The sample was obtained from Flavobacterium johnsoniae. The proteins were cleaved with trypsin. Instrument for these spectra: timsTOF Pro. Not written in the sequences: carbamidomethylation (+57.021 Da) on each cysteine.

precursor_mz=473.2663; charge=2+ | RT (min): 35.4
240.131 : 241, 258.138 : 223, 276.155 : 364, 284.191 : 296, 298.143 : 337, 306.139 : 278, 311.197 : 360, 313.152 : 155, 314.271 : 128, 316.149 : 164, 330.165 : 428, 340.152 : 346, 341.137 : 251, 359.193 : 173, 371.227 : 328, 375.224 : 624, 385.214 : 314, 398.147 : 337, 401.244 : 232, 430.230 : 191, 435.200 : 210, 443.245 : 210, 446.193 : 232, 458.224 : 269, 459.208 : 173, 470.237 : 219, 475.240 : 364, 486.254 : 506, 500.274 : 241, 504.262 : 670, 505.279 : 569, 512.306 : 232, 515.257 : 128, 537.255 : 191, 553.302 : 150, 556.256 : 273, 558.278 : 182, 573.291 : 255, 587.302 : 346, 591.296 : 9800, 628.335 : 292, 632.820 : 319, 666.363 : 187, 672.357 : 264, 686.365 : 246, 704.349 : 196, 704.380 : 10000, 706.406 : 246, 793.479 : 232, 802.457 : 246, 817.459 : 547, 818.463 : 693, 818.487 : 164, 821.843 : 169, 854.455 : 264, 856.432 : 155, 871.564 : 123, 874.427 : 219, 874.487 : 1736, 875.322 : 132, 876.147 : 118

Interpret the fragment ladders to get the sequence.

The precursor, m/z 473.2663 with charge state 2+, has neutral mass 944.518 Da.

y ions, from the C-terminus, starting at water plus a proton (19.018):
y2 276.155: +257.137 = perhaps E + K, or R + T (order unknown)
y3 375.224: +99.069 = V
y4 504.262: +129.038 = E
y5 591.296: +87.034 = S
y6 704.380: +113.084 = L/I
y7 817.459: +113.079 = L/I
y8 874.487: +57.028 = G
What remains between the final y ion and the whole peptide (MH+)? 71.04 = A

Sequence with mass gaps: AGLLSEV(257.137 Da). Read L as L or I.

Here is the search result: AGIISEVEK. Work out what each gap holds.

257.137 = EK (calculated 257.138)
Its calculated mass is 944.518 Da, and the precursor gives 944.518.

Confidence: confident, 99%
Assignments:
704.380 y6
591.296 y5
874.487 y8
504.262 y4
375.224 y3
817.459 y7
486.254 y4-18
330.165 int. ISE
276.155 y2
371.227 int. GIIS
573.291 y5-18
686.365 y6-18
316.149 int. SEV
553.302 b6-18